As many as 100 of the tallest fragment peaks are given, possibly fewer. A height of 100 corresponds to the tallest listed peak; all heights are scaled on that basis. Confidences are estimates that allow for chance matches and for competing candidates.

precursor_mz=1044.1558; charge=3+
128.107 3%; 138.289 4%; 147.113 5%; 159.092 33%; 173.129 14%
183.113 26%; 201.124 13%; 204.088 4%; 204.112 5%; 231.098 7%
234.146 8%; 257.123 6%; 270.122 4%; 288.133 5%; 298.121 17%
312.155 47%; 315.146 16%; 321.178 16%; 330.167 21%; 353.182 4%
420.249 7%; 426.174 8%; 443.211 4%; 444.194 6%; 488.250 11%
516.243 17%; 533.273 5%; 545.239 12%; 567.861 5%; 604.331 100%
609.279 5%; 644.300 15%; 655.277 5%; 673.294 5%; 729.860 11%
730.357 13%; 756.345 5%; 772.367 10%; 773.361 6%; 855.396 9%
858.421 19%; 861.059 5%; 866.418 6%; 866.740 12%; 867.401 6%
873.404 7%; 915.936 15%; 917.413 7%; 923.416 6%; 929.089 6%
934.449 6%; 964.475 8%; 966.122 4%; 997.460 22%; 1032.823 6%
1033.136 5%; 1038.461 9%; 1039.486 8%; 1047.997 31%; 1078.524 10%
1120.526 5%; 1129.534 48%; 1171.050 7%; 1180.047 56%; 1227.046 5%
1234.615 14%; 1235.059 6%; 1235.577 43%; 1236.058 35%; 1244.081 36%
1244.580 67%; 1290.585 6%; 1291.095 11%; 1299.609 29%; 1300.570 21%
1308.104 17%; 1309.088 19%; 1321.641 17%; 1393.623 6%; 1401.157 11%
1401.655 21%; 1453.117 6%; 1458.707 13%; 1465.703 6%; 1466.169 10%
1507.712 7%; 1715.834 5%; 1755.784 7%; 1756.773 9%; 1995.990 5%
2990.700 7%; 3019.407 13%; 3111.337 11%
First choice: VTEWQQTYTYDSGIHSGVNTC[Carbamidomethyl]VPSVSSK
Confidence: 0.99
Calculated mass: 3129.4349 Da
Neutral mass: 3129.446 Da
Residues whose order the peaks leave open: V1-T2, S12-I14, G17-V18, T20-V22, P23-S24
Fragment matches:
147.113	y1
234.146	y2
321.178	y3
420.249	y4
604.331	y6
964.475	y9
1078.524	y10
1234.615	y12
1321.641	y13
1458.707	y14
729.860	y14++
1715.834	y17
858.421	y17++
915.936	y18++
997.460	y19++
1047.997	y20++
1129.534	y21++
1180.047	y22++
1244.081	y23++
1308.104	y24++
1401.157	y25++
201.124	b2
330.167	b3
516.243	b4
644.300	b5
772.367	b6
873.404	b7
1300.570	b10
1039.486	y20-NH3++
1120.526	y21-H2O++
1171.050	y22-H2O++
1235.059	y23-H2O++
1235.577	y23-NH3++
1299.609	y24-NH3++
183.113	b2-H2O
312.155	b3-H2O
855.396	b7-H2O
173.129	a2
488.250	a4
1038.461	prec-NH3+++
231.098	TE internal
257.123	QQ internal
315.146	WQ internal
444.194	C[Carbamidomethyl]VPS internal
545.239	TEWQ internal
159.092	imm(W)
730.357	y14++ 13C
1244.580	y23++ 13C
1401.655	y25++ 13C

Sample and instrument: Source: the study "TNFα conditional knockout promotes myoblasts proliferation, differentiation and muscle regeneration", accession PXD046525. The sample is from Mus musculus. The proteins underwent trypsin digestion. Run on Orbitrap Exploris 480, fragmented with HCD.